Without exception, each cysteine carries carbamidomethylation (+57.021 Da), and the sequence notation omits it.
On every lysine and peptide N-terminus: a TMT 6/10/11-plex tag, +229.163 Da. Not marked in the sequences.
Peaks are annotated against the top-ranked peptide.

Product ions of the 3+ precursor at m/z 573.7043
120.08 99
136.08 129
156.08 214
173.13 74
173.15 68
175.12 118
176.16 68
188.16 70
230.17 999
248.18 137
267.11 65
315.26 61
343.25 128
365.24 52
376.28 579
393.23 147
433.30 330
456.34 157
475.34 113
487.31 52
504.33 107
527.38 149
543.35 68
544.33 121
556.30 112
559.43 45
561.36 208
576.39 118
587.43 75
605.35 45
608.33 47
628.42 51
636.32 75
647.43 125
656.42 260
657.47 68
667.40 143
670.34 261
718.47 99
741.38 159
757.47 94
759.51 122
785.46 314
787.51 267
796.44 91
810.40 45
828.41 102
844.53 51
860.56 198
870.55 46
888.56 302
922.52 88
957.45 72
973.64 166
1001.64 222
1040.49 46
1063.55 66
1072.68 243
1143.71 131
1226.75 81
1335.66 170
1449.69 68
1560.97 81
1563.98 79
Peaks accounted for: 376.28 y1; 475.34 y2; 576.39 y3; 647.43 y4; 718.47 y5; 587.43 b1; 787.51 b3; 888.56 b4; 1001.64 b5; 1072.68 b6; 1143.71 b7; 870.55 b4-H2O; 1226.75 b8-H2O; 559.43 a1; 759.51 a3; 860.56 a4; 973.64 a5; 230.17 whole tag
Assignment: KAETLAATVK
ID confidence: 99%
Explained intensity: 43%
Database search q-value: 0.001
Observed mass: 1718.091 Da
Order taken from the database: A2-E3

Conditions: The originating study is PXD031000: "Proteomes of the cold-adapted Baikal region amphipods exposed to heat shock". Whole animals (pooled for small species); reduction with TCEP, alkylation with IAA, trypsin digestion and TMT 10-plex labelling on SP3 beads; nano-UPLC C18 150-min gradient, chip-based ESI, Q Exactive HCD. Experimental condition: organism: Eulimnogammarus verrucosus; material: whole body; mixed conditions: heat shock (24.6 °C, 24 h), control 6 °C before and after exposition, pooled reference. The protein sample was treated with trypsin for digestion. Measured on Q Exactive. Fragment m/z values are singly charged equivalents where a charge could be assigned, and as recorded otherwise.